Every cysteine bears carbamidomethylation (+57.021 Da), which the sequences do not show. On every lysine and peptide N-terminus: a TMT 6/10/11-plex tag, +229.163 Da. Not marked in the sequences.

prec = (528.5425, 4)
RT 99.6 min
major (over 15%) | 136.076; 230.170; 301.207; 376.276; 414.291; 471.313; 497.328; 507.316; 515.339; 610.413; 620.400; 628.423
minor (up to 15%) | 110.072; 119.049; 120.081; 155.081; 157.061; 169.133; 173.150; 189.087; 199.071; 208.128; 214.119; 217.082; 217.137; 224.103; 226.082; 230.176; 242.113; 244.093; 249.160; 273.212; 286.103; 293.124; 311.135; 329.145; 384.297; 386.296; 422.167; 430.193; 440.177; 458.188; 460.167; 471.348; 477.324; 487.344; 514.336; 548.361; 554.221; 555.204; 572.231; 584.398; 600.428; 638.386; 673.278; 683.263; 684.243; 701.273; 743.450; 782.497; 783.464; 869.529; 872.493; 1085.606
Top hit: ALTLPGSSENEYIMK (confidence 0.99)
PTMs: only the fixed ones
Molecular formula: C88[13C]8H157N19[15N]2O29S
Precursor mass error: +1.1 ppm
Cleavages seen: 11 of 14
Protein match: Exportin-2 (CSE1L, P55060)
Location: 560-574
Protein's organism: Homo sapiens
Stretches of unproven order: P5-G6, S8-E9, N10-E11
What each peak is: immonium Y = 136.08, internal PG = 155.08, internal SE-CO = 189.09, internal SE-H2O = 199.07, internal SE = 217.08, internal PGS-H2O = 224.10, internal EN-H2O = 226.08, tag ion = 230.17, internal PGS = 242.11, internal EN = 244.09, a1 = 273.21, b1 = 301.21, internal PGSS = 329.15, y1 = 376.28, a2 = 386.30, b2 = 414.29, internal PGSSE = 458.19, internal SENE = 460.17, a3 = 487.34, b3-H2O = 497.33, y2 = 507.32, b3 = 515.34, internal PGSSEN = 572.23, a4 = 600.43, b4-H2O = 610.41, y3 = 620.40, b4 = 628.42, b6 = 782.50, y4 = 783.46, b7 = 869.53, b9 = 1085.61

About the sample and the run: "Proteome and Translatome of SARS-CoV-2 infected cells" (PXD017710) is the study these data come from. This sample is of Homo sapiens origin. Digestion enzyme: trypsin. Acquisition details: instrument Q Exactive HF, fragmentation HCD.